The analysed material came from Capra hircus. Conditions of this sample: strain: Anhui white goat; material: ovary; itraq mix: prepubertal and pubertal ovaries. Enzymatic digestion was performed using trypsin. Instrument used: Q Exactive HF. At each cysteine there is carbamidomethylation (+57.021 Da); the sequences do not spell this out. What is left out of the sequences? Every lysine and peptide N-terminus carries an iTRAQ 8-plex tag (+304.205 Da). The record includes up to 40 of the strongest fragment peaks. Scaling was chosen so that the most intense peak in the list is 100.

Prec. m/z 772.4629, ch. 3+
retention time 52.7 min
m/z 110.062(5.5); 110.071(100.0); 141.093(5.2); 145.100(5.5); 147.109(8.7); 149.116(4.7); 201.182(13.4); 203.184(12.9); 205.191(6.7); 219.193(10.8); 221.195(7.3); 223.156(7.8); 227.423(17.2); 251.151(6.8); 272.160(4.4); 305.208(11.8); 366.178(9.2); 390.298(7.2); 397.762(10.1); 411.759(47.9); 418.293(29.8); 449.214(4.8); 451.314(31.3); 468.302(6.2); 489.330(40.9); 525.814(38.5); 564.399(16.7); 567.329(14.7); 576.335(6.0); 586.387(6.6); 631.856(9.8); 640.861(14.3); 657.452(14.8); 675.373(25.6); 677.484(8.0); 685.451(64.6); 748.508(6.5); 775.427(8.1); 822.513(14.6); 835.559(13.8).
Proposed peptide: IAPVHIDTESISALIK
Conf.: 0.99
PTMs: only the fixed ones | Formula: C91[13C]14H179N25[15N]2O30 | Intensity explained: 79% | Bond coverage: 13 of 15 | Source protein: PDS5 cohesin associated factor B (PDS5B, A0A452DTN3) | Residues: 608-623 | Neutral mass: 2314.367 Da | Order taken from the database: S10-I11, S12-A13
Interpreted peaks:
451.314 → y1
564.399 → y2
677.484 → y3
835.559 → y5
418.293 → b1
489.330 → b2
586.387 → b3
685.451 → b4
822.513 → b5
411.759 → b5++
468.302 → b6++
525.814 → b7++
576.335 → b8++
640.861 → b9++
567.329 → b8-H2O++
631.856 → b9-H2O++
675.373 → b10-H2O++
775.427 → b12-H2O++
390.298 → a1
223.156 → HI-CO internal
251.151 → HI internal
272.160 → ISA internal
366.178 → HID internal
110.071 → Imm-H